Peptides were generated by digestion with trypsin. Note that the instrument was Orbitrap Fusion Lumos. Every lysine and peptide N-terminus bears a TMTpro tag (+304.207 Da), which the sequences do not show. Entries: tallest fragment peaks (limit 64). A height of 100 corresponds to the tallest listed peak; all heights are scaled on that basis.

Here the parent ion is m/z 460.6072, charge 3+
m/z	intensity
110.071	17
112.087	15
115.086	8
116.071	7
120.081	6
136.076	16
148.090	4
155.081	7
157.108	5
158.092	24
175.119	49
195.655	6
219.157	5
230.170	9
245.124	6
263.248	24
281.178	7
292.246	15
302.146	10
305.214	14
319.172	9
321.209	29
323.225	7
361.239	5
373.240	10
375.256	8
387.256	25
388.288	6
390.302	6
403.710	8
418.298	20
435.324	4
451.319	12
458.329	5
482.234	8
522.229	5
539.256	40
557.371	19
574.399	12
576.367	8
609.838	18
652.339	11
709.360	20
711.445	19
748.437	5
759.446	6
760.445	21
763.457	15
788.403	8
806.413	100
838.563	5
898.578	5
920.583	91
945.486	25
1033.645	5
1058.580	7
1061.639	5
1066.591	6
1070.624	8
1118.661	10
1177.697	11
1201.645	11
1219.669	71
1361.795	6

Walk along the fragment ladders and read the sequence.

Since the precursor at m/z 460.6072 has charge 3+, its neutral mass is 1378.800 Da.

The y ladder begins at 19.018 (water plus a proton) and is read from the C-terminus:
y1 175.119: +156.101 = R
y3 319.172: +144.053 = a gap that may be G + S (this step gives no order)
y4 482.234: +163.062 = Y
y5 539.256: +57.022 = G
y6 652.339: +113.083 = L/I
y7 709.360: +57.021 = G
y8 806.413: +97.053 = P
From the last y ion to the whole peptide (MH+): 573.39 = a gap that may be L/I + R, after taking off the terminal +304.21 (this step gives no order)

b ladder as read from the N-terminus, with a proton (1.007) as the base:
b1 418.298: +417.291 = L/I with the terminal +304.21
b2 574.399: +156.101 = R
b 898.578: +324.179 = a gap, left open
b 1061.639: +163.061 = Y
b 1118.661: +57.022 = G
Spacing between the final b ion and MH+ minus water: 243.14 = a gap that may be R + S (this step gives no order)

Joining the ladders at b 1118.661 and y 175.119: 87.03 = S

The matched sequence, IRPGLGYGSR, has a theoretical mass of 1378.801 Da. Note that the steps do not separate L from I.

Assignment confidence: 99%
Explained peaks:
imm. R-NH3	112.087
imm. Y	136.076
int PG	155.081
y1-H2O	157.108
y1-NH3	158.092
y1	175.119
y2-NH3	245.124
y3-NH3	302.146
tag ion	305.214
y3	319.172
a1	390.302
y8²⁺	403.710
b1	418.298
y4	482.234
y5-NH3	522.229
y5	539.256
b2-NH3	557.371
b2	574.399
y6	652.339
y7	709.360
b4-NH3	711.445
y8-H2O	788.403
y8	806.413
b6	898.578
y9-NH3	945.486
a7	1033.645
b7	1061.639
b8	1118.661